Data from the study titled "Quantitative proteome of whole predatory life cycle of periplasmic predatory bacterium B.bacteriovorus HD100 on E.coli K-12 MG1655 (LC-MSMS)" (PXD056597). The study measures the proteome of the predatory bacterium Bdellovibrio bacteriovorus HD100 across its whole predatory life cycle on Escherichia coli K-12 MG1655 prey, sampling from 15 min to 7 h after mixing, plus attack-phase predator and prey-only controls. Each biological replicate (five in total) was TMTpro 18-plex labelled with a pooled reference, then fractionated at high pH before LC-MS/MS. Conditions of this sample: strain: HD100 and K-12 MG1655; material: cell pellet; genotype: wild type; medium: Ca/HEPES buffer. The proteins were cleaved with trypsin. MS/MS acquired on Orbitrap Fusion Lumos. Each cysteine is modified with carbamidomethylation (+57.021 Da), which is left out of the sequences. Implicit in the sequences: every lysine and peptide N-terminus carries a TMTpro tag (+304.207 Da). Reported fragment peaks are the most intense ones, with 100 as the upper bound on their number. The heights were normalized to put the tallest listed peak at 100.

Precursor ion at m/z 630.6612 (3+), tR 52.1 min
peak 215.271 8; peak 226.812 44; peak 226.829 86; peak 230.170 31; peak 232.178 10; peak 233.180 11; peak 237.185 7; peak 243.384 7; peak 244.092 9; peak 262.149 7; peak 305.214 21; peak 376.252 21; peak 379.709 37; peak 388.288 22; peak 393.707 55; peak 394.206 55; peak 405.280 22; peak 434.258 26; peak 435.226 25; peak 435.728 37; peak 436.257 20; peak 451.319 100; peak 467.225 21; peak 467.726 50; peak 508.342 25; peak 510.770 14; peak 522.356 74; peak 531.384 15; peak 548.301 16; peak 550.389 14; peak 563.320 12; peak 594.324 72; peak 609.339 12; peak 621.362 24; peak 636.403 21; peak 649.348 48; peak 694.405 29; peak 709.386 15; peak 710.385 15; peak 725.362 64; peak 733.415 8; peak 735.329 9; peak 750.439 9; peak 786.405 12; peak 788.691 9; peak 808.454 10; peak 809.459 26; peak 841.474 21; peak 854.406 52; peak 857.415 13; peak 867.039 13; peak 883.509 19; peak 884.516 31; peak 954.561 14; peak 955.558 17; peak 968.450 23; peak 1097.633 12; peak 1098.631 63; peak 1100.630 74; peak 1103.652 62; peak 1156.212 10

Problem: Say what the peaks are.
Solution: y1 at 451.319, y2 at 522.356, b3 at 594.324, b4 at 725.362, b5 at 854.406, b6 at 968.450, y3 at 636.403, intact tag at 305.214, b1 at 436.257, y4 at 750.439, y4-NH3 at 733.415

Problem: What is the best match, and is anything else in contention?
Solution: MSAMENATNNAK 0.99

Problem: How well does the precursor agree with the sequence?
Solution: The theoretical value, m/z 630.6617, yields a relative error of -0.8 ppm.

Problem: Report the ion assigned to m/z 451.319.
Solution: Peak m/z 451.319 -> y1: the last residue (K), charge 1+.